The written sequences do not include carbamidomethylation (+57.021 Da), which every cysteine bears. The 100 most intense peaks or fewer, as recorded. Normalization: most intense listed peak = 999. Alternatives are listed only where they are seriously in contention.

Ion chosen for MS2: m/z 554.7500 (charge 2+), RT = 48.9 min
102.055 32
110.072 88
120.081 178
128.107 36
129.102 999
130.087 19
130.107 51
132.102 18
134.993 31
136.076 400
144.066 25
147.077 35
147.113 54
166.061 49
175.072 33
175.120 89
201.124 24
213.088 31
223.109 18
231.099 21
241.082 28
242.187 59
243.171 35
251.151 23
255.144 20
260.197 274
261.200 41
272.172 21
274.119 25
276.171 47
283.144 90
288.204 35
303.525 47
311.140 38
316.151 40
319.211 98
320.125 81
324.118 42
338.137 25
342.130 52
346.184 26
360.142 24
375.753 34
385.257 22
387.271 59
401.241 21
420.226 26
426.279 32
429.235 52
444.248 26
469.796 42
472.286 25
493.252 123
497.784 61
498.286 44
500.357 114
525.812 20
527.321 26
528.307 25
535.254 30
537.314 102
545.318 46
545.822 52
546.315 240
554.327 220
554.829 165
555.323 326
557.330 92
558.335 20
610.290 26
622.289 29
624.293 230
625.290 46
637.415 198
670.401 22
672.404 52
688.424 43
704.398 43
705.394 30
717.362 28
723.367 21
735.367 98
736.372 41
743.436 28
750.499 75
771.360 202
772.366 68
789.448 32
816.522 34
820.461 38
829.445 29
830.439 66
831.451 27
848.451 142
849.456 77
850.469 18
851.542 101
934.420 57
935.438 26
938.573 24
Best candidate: SSYFMFNGR
Estimated probability: 99%
Modified residues: none
Elemental formula: C50H69N13O14S
Calculated monoisotopic mass: 1107.4808 Da
Precursor mass error: +4.2 ppm
Intensity explained: 21%
Cleavages seen: 6 of 8
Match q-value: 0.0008
Measured neutral mass: 1107.485 Da
Order taken from the database: N7-G8
Fragment annotation: 120.08 immonium F, 136.08 immonium Y, 147.08 a2, 175.07 b2, 175.12 y1, 320.13 b3-H2O, 338.14 b3, 346.18 y3, 493.25 y4, 624.29 y5, 771.36 y6, 772.37 y6 iso1, 934.42 y7

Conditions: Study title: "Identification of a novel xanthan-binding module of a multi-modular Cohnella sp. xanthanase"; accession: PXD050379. Sample from Cohnella sp. Recorded for this sample: strain: 56 VKM B-36720; genome: JAZDQE000000000; material: culture supernatant (secretome); extract: in-gel tryptic digest. Enzyme: trypsin. The mass spectrometer used was Q Exactive HF, with HCD as the fragmentation method.